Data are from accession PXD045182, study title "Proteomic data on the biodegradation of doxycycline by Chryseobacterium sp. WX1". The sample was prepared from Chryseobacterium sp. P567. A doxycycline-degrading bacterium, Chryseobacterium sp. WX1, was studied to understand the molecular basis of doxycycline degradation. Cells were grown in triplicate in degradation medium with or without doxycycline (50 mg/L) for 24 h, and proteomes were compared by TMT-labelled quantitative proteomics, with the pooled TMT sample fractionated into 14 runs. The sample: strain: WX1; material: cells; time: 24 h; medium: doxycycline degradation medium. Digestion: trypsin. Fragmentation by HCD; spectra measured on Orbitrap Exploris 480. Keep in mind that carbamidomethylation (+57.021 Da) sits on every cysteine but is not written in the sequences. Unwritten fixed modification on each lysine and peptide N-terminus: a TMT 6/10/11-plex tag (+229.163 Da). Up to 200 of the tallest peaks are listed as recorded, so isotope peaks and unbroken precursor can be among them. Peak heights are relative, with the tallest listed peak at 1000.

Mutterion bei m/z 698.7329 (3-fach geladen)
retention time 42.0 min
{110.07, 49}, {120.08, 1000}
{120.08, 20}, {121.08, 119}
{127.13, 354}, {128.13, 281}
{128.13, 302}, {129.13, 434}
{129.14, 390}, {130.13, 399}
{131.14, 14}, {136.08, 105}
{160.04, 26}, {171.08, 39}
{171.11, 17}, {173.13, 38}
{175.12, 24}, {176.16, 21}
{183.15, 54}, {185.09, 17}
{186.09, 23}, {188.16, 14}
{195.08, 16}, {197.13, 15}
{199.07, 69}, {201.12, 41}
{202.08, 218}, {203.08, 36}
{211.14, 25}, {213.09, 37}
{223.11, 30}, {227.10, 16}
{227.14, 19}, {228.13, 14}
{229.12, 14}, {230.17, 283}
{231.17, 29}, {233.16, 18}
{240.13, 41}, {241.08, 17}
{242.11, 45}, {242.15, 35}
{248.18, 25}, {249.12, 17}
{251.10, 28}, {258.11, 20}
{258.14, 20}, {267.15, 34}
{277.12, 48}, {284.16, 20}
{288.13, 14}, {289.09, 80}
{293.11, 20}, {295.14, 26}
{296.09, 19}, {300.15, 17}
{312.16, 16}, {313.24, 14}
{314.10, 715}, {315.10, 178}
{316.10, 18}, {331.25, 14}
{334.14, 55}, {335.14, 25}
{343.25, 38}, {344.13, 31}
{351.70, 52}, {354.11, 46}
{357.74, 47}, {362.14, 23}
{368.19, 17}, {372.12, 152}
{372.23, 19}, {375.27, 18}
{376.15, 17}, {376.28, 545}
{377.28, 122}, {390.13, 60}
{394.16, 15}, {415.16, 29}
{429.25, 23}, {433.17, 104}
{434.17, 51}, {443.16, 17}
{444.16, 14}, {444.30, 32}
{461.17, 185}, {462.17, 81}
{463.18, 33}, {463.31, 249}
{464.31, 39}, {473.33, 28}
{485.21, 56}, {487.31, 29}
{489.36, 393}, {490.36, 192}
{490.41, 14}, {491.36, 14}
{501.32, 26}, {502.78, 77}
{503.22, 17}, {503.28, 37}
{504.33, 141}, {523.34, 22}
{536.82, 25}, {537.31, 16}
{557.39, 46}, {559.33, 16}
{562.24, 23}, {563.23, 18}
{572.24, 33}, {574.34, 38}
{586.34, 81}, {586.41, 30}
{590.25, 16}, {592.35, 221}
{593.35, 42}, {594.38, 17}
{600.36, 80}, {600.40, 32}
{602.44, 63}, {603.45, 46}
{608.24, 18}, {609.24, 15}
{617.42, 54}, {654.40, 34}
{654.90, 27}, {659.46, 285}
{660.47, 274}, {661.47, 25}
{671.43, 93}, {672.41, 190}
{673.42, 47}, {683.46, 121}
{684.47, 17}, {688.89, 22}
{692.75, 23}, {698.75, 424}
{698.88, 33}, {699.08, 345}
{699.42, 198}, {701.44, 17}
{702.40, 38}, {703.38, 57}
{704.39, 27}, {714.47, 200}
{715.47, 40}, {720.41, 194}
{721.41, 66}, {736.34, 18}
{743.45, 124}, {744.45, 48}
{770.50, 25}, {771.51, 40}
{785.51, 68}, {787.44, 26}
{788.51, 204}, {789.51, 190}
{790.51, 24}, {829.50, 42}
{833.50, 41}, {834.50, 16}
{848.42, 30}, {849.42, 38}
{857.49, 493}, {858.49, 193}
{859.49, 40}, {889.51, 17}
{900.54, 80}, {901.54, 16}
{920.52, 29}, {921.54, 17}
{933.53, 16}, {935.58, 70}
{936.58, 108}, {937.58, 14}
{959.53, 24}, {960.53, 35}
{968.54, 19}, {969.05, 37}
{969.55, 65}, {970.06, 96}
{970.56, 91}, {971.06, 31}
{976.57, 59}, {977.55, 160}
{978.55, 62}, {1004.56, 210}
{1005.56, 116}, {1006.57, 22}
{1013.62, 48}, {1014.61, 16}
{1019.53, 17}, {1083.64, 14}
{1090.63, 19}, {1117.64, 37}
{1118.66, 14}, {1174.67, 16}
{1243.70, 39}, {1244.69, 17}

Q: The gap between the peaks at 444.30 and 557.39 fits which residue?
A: Between the peaks lies a gap of 113.09, matching leucine or isoleucine (L/I), for which the residue mass is 113.08.

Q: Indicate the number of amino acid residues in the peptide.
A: It has 15 residues.

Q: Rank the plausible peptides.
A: LTLDANFIGSLQESK (secure, 99%)

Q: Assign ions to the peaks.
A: imm(F) (120.08), imm(F) 13C (121.08), tag reporter (127.13), tag reporter (128.13), tag reporter (128.13), tag reporter (129.13), tag reporter (129.14), tag reporter (130.13), tag reporter (131.14), IG internal (171.11), SL-CO internal (173.13), AN internal (186.09), SL internal (201.12), LD internal (229.12), whole tag (230.17), whole tag 13C (231.17), IGS-H2O internal (240.13), LQ internal (242.15), QE internal (258.11), IGS internal (258.14), LDA internal (300.15), b1 (343.25), y4-H2O++ (351.70), y1 (376.28), y1 13C (377.28), b2 (444.30), y2 (463.31), y2 13C (464.31), y8-H2O++ (536.82), y8-H2O++ 13C (537.31), b3 (557.39), y3-H2O (574.34), y3 (592.35), y3 13C (593.35), b4-H2O (654.40), b4 (672.41), b4 13C (673.42), y4-H2O (702.40), y4-NH3 (703.38), y4-NH3 13C (704.39), y4 (720.41), y4 13C (721.41), b5 (743.45), b5 13C (744.45), a6 (829.50), y5 (833.50), y5 13C (834.50), b6 (857.49), b6 13C (858.49), y6 (920.52), y7-H2O (959.53), a7 (976.57), y7 (977.55), y7 13C (978.55), b7 (1004.56), b7 13C (1005.56), b7 13C2 (1006.57), y8 (1090.63), b8 (1117.64), b8 13C (1118.66), b9 (1174.67), b10-H2O (1243.70)

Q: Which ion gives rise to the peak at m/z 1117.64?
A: The annotation at m/z 1117.64 is b8, which stands for the first 8 residues (LTLDANFI), charge 1+.

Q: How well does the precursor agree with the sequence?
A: Theoretical m/z 698.7331; mass error -0.3 ppm.